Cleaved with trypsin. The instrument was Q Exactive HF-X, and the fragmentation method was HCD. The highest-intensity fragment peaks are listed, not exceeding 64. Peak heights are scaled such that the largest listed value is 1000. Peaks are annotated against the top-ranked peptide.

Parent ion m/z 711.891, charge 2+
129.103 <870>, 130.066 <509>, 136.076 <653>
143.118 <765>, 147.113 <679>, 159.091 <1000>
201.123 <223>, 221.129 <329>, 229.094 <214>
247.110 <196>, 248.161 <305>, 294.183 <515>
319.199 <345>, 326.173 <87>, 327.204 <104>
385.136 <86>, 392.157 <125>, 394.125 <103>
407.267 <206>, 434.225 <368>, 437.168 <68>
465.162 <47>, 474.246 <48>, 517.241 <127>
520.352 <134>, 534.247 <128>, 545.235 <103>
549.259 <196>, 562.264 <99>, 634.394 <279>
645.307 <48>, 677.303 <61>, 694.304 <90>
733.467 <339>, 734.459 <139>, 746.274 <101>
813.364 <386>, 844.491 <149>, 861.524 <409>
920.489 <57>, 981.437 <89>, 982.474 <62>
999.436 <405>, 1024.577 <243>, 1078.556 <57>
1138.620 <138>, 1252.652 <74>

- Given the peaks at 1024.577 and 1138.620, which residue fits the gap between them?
  Between the peaks lies a gap of 114.043, matching asparagine (N), for which the residue mass is 114.043.

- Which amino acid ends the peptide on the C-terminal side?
  The residue is lysine (K).

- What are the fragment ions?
  y1 +K at 147.113, y2 +F at 294.183, y3 +L at 407.267, y4 +L at 520.352, y5 +N at 634.394, y6 +V at 733.467, y7 +Q at 861.524, y8 +Y at 1024.577, y9 +N at 1138.620, b5 at 562.264, y1-H2O at 129.103, y7-NH3 at 844.491, b5-NH3 at 545.235, a2 at 143.118, internal-NN at 229.094, internal-VNL at 327.204, internal-NNY at 392.157, immonium Y at 136.076

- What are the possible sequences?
  GLNNYQVNLLFK
How sure: 99%

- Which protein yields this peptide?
  Bromodomain protein 2, putative (PF3D7_1212900, Q8I5S4), residues 806 to 817.